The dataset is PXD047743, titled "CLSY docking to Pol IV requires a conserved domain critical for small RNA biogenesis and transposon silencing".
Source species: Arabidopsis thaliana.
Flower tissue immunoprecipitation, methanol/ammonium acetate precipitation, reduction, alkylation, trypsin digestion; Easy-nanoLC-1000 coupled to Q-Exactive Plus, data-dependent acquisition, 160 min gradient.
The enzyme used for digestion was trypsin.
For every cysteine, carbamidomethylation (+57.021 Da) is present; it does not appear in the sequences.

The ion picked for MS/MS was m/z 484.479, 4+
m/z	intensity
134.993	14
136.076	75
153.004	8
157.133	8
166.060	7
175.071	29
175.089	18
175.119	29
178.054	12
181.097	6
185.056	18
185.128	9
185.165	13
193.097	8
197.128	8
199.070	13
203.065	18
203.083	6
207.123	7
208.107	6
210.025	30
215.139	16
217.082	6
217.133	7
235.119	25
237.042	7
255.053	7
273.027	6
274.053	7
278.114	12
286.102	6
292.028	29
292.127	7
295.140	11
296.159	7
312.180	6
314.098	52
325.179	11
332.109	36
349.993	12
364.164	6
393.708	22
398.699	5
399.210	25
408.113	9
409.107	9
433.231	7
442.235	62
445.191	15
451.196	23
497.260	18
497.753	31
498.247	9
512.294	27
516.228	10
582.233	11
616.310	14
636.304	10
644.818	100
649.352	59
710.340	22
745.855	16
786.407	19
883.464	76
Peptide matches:
1) DSEIAMGGYQPHHLSHR	99%
Mods: none; Molecular formula: C82H123N27O26S; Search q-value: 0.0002; Neutral mass: 1933.887 Da
Fragment ions: 136.076 is imm. Y, 157.133 is internal IA-CO, 175.071 is a2, 175.089 is internal AM-CO, 175.119 is y1, 185.056 is b2-H2O, 185.128 is internal IA, 199.070 is internal SE-H2O, 203.065 is b2, 203.083 is internal AM, 207.123 is internal PH-CO, 217.082 is internal SE, 235.119 is internal PH, 278.114 is internal GGY, 292.127 is internal YQ, 312.180 is y2, 314.098 is b3-H2O, 325.179 is y5++, 332.109 is b3, 393.708 is y6++, 399.210 is y3, 433.231 is y7-H2O++, 442.235 is y7++, 445.191 is b4, 497.260 is y8-H2O++, 497.753 is y8-NH3++, 512.294 is y4, 516.228 is b5, 616.310 is y10++, 636.304 is y11-NH3++, 644.818 is y11++, 649.352 is y5, 710.340 is y12++, 745.855 is y13++, 786.407 is y6, 883.464 is y7